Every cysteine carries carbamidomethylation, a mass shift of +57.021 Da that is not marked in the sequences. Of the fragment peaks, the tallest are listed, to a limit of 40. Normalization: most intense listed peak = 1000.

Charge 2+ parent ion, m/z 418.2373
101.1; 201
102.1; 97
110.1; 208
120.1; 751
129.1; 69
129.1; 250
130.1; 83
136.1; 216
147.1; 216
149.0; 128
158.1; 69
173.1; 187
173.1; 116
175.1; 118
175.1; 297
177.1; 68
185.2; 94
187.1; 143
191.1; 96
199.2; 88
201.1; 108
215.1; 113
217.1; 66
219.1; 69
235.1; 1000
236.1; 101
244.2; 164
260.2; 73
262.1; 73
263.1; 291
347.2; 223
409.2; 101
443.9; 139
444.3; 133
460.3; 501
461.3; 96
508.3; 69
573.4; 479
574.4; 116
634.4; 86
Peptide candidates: {"M(ox)DILSLK": 0.99}
Modified residues: oxidation on M1
Chemical formula: C36H66N8O12S
Monoisotopic mass: 834.4521 Da
Cleavages seen: 5 of 6
Residues whose order the peaks leave open: M1-D2
Fragment assignments:
101.1; 201 "n/a"
102.1; 97 "n/a"
110.1; 208 "n/a"
120.1; 751 "a1"
129.1; 69 "n/a"
129.1; 250 "y1-18"
130.1; 83 "n/a"
136.1; 216 "n/a"
147.1; 216 "y1"
149.0; 128 "n/a"
158.1; 69 "n/a"
173.1; 187 "n/a"
173.1; 116 "n/a"
175.1; 118 "n/a"
175.1; 297 "n/a"
177.1; 68 "n/a"
185.2; 94 "n/a"
187.1; 143 "n/a"
191.1; 96 "n/a"
199.2; 88 "n/a"
201.1; 108 "n/a"
215.1; 113 "n/a"
217.1; 66 "n/a"
219.1; 69 "n/a"
235.1; 1000 "a2"
236.1; 101 "n/a"
244.2; 164 "n/a"
260.2; 73 "y2"
262.1; 73 "n/a"
263.1; 291 "b2"
347.2; 223 "y3"
409.2; 101 "prec-18^2"
443.9; 139 "n/a"
444.3; 133 "n/a"
460.3; 501 "y4"
461.3; 96 "y4 isotope"
508.3; 69 "n/a"
573.4; 479 "y5"
574.4; 116 "y5 isotope"
634.4; 86 "n/a"

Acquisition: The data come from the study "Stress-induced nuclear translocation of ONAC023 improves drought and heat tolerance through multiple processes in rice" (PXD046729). The sample was obtained from Oryza sativa. The study asks how the rice NAC transcription factor ONAC023 is moved into the nucleus under drought and heat stress. Anti-FLAG immunoprecipitation followed by mass spectrometry was done on seedlings of a line overexpressing FLAG-tagged ONAC023 and on wild-type seedlings, after drought or heat stress, in two repeats, to find interacting proteins. Recorded for this sample: strain: Zhonghua 11 (japonica); material: seedlings; extract: anti-FLAG immunoprecipitation, in-gel trypsin digest. MS used: LTQ Orbitrap Velos. Fragments were measured at unit resolution, so match them within 0.5 m/z.